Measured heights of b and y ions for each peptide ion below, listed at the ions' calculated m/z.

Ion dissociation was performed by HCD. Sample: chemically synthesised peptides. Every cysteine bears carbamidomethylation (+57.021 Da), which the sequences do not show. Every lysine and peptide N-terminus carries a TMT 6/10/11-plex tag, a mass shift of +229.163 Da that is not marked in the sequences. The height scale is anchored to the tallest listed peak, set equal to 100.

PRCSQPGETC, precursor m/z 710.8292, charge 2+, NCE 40
• 179.048 = 100 y1
• 280.096 = 53 y2
• 429.726 = 44 b5++
• 506.763 = 41 b7++
• 563.213 = 29 y5
• 571.285 = 58 b8++
• 730.387 = 15 b4
• 858.445 = 52 b5
• 1012.520 = 10 b7
• 1141.562 = 17 b8

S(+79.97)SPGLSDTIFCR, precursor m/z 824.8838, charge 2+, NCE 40
• 175.119 = 80 y1
• 335.150 = 22 y2
• 397.169 = 31 b1
• 482.218 = 16 y3
• 484.201 = 4 b2
• 595.302 = 16 y4
• 638.275 = 11 b4
• 696.350 = 100 y5
• 751.359 = 8 b5
• 811.377 = 6 y6
• 898.409 = 13 y7
• 1068.514 = 8 y9
• 1165.567 = 27 y10
• 1252.599 = 7 y11

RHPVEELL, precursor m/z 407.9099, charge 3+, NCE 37
• 132.102 = 37 y1
• 245.186 = 2 y2
• 262.169 = 9 b2++
• 310.695 = 7 b3++
• 360.229 = 23 b4++
• 386.271 = 12 b1
• 424.751 = 100 b5++
• 489.272 = 77 b6++
• 523.330 = 8 b2
• 545.814 = 3 b7++
• 719.451 = 1 b4
• 848.494 = 6 b5
• 977.537 = 6 b6

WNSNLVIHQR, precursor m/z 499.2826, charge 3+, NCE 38
• 175.119 = 29 y1
• 220.622 = 24 y3++
• 277.164 = 9 y4++
• 303.178 = 21 y2
• 326.698 = 2 y5++
• 416.250 = 15 b1
• 440.236 = 56 y3
• 530.292 = 38 b2
• 553.320 = 100 y4
• 617.324 = 36 b3
• 652.389 = 46 y5
• 731.367 = 87 b4
• 765.473 = 10 y6
• 844.451 = 27 b5
• 879.516 = 2 y7
• 943.520 = 5 b6
• 1056.604 = 1 b7

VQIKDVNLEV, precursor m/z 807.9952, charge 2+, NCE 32
• 247.129 = 2 y2
• 329.239 = 20 b1
• 457.297 = 12 b2
• 521.837 = 81 b5++
• 570.381 = 7 b3
• 571.371 = 23 b6++
• 628.392 = 74 b7++
• 684.934 = 60 b8++
• 749.456 = 100 b9++
• 927.639 = 1 b4
• 1042.666 = 3 b5
• 1045.609 = 5 y7
• 1141.734 = 3 b6
• 1158.693 = 4 y8
• 1255.777 = 2 b7
• 1286.752 = 7 y9

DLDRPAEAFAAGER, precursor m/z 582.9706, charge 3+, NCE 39
• 175.119 = 100 y1
• 345.197 = 33 b1
• 361.183 = 8 y3
• 365.208 = 42 b4++
• 432.220 = 22 y4
• 458.281 = 21 b2
• 503.257 = 27 y5
• 509.751 = 5 y10++
• 513.775 = 28 b7++
• 549.293 = 21 b8++
• 573.308 = 50 b3
• 587.802 = 49 y11++
• 622.827 = 33 b9++
• 650.326 = 35 y6
• 658.346 = 53 b10++
• 693.864 = 22 b11++
• 701.857 = 34 y13++
• 721.363 = 44 y7
• 722.375 = 46 b12++
• 786.896 = 38 b13++
• 850.405 = 19 y8
• 921.442 = 15 y9
• 1018.495 = 62 y10

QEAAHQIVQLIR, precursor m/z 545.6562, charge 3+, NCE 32
• 175.119 = 17 y1
• 288.203 = 5 y2
• 314.711 = 1 y5++
• 358.229 = 2 b1
• 383.706 = 45 b5++
• 401.287 = 7 y3
• 447.735 = 100 b6++
• 487.271 = 10 b2
• 503.811 = 17 y8++
• 504.277 = 22 b7++
• 529.346 = 22 y4
• 553.811 = 10 b8++
• 558.308 = 20 b3
• 574.849 = 3 y10++
• 617.841 = 14 b9++
• 628.414 = 52 y5
• 629.346 = 74 b4
• 639.370 = 2 y11++
• 674.383 = 5 b10++
• 730.925 = 3 b11++
• 741.498 = 67 y6
• 766.405 = 27 b5
• 869.557 = 52 y7
• 1006.616 = 3 y8